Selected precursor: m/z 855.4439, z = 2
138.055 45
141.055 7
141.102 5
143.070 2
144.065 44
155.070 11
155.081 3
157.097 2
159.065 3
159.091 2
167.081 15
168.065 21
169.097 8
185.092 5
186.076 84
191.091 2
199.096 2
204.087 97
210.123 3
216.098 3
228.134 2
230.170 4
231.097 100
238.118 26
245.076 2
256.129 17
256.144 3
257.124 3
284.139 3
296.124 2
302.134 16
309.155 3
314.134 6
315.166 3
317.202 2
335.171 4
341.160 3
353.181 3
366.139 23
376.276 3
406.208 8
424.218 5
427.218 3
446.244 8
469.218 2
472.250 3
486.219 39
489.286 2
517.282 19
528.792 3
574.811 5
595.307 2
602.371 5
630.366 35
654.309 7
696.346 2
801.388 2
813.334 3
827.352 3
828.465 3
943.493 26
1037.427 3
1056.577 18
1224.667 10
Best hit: (tmt)-SEALPTDLPAPSAPD [very strong]
Calculated monoisotopic mass: 1708.8722 Da
Precursor error: +0.6 ppm
Share of listed intensity explained: 44%
Bond coverage: 10 of 14
Protein match: Glucosidase 2 subunit beta (PRKCSH, P14314)
Location: 282-296
Taxon: Homo sapiens
Measured neutral mass: 1708.873 Da
Ion assignments:
ion	m/z
y(2)	231.097
y(3)	302.134
y(5)	486.219
y(7)	654.309
b(1)	317.202
b(2)	446.244
b(3)	517.282
b(4)	630.366
b(6)	828.465
b(7)	943.493
b(8)	1056.577
b(10)	1224.667
a(3)	489.286
a(4)	602.371
int. APS-H2O	238.118
int. APS	256.129
int. PTD-H2O	296.124
int. PTD	314.134
int. PAPS	353.181
int. PAPSA	424.218
int. LPTD	427.218
int. PTDLPA	595.307
cleaved tag	230.170

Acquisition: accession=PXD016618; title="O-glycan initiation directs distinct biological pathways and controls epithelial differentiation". organism=Homo sapiens. The study asks which biological pathways depend on each of the three main O-glycan initiating enzymes (GalNAc-T1, T2, T3) in keratinocytes. Isogenic HaCaT knockout lines were compared with wild type using transcriptomics, phosphoproteomics and differential O-glycoproteomics. These runs are high pH fractions of one TMT10plex-labelled mix of wild type and knockout clones, enriched for O-glycopeptides by Jacalin lectin. The sample: run type: fraction series; strain: HaCaT; material: keratinocyte cell line; extract: Jacalin lectin enriched desialylated O-glycopeptides; method: TMT10plex, Orbitrap Fusion, HCD/ETD; mixed conditions: wild type, GALNT1 knockout, GALNT2 knockout, GALNT3 knockout (three clones each); fraction: high pH fraction 2. The enzyme used for digestion was trypsin.